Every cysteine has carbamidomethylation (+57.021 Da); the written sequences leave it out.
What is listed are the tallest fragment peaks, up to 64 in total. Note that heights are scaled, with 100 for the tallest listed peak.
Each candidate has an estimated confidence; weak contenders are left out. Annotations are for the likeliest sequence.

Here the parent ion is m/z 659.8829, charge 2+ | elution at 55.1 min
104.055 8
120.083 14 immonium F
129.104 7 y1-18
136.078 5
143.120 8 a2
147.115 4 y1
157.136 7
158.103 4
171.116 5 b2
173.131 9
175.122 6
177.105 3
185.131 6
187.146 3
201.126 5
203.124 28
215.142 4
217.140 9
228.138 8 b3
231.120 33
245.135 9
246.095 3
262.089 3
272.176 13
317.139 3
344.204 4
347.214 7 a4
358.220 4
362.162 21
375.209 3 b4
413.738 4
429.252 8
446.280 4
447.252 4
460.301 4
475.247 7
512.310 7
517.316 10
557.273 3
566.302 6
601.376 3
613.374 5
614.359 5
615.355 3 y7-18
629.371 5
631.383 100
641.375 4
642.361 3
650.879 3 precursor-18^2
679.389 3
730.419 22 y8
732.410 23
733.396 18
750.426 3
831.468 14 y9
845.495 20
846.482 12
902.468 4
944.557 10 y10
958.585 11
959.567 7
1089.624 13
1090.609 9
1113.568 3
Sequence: GLGFLTPSLAGASK [90%]
Modified residues: none
Elemental formula: C60H99N15O18
Calculated monoisotopic mass: 1317.7293 Da
Error: +16.7 ppm
Share of listed intensity explained: 18%
Protein: Phage tail tape measure protein (CNY62_02425, A0A291BW48)
Protein positions: 635-648
Taxon: Brochothrix thermosphacta
Neutral mass: 1317.751 Da
Stretches of unproven order: G1-L2, P7-S13
Likely co-fragmented peptide: MVMLLTNAASIR (2+), giving 175.12 (y1); 231.12 (b2); 362.16 (b3); 446.28 (y4); 475.25 (b4); 517.32 (y5); 732.41 (y7); 845.50 (y8); 958.59 (y9); 1089.62 (y10)

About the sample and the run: Conditions of this sample: material: bacterial cells; medium: meat simulation medium; time: exponential growth phase. The peptides come from proteins digested with trypsin. These are HCD spectra acquired on Q Exactive HF-X.